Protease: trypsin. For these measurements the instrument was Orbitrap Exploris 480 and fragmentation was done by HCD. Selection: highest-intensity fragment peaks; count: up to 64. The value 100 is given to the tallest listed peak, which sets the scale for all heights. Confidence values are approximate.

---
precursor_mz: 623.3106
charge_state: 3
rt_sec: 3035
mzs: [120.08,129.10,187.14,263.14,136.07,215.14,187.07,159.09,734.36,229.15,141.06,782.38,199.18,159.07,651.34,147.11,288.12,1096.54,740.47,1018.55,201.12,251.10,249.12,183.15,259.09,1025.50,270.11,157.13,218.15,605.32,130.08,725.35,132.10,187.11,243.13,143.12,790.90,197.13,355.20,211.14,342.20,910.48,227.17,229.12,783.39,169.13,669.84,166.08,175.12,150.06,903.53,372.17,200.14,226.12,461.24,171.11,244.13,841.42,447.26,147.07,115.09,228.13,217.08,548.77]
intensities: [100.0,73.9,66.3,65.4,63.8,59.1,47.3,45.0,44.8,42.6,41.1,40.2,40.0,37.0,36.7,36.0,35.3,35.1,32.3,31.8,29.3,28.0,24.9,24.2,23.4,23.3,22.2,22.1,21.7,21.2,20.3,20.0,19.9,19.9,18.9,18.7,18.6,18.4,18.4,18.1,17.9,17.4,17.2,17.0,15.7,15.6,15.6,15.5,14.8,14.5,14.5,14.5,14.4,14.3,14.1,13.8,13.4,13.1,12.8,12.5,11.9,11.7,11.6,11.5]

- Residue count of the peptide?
  The peptide is 18 residues long.

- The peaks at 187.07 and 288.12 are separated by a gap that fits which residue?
  Peak-to-peak difference 101.05; matches threonine (T), residue mass 101.05.

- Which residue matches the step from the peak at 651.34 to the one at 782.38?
  With a residue mass of 131.04, methionine (M) matches the gap of 131.04.

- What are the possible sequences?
  ADTLEELADKMGFTGAAK - 0.99

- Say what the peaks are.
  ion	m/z
immonium F	120.08
y(1)-H2O	129.10
y(1)-NH3	130.08
y(1)	147.11
a(2)	159.07
b(2)	187.07
y(2)-H2O	200.14
y(2)-NH3	201.12
y(2)	218.15
b(3)-H2O	270.11
b(3)	288.12
int(LEE)	372.17
y(5)	447.26
y(11)^2	548.77
y(12)^2	605.32
y(7)	651.34
y(13)^2	669.84
y(14)-H2O^2	725.35
y(14)^2	734.36
y(8)	782.38
y(15)^2	790.90
y(16)^2	841.42
y(9)	910.48
y(10)	1025.50
y(11)	1096.54